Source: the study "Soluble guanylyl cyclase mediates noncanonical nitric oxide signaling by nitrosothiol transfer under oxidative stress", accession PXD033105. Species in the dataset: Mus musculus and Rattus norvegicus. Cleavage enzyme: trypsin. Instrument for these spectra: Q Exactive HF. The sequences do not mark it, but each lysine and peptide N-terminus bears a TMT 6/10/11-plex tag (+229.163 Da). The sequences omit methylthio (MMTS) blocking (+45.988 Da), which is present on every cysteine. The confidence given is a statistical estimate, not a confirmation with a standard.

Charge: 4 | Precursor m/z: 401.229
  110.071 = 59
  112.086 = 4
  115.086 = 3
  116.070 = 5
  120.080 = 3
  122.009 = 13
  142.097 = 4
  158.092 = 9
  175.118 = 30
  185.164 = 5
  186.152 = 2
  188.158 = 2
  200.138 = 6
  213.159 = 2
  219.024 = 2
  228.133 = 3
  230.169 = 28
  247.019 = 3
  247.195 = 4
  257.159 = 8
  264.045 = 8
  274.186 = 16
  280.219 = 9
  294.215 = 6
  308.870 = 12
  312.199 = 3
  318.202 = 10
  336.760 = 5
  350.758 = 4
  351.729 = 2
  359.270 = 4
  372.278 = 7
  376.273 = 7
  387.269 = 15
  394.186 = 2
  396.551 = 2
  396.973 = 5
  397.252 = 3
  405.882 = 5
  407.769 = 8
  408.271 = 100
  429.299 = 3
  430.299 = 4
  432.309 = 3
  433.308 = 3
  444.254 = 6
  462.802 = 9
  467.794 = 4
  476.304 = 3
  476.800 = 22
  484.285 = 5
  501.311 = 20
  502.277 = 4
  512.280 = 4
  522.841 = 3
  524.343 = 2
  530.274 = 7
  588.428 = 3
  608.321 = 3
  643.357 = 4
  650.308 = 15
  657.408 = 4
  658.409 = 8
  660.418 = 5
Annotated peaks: y1+ +R at 175.118, y2+ +V at 274.186, y3+ +I at 387.269, y4+ +N at 501.311, y5+ +C at 650.308, y6++ +H at 394.186, b1++ +K at 294.215, b2++ +L at 350.758, b3++ +D at 408.271, b4++ +H at 476.800, b4+++ at 318.202, b6++ +CN at 608.321, b6+++ at 405.882, y1-NH3+ at 158.092, y2-NH3+ at 257.159, y4-NH3+ at 484.285, b4-H2O++ at 467.794, precursor-NH3++++ at 396.973, int IV-CO at 185.164, int NI-CO at 200.138, int IV at 213.159, int NI at 228.133, int CN at 264.045, H immonium at 110.071, R-NH3 immonium at 112.086, intact tag at 230.169
Matches:
1. KLDHCNIVR | 99%
Mods: only the fixed ones | Theoretical neutral mass: 1600.8947 Da | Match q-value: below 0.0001 | Measured neutral mass: 1600.887 Da | Stretches of unproven order: none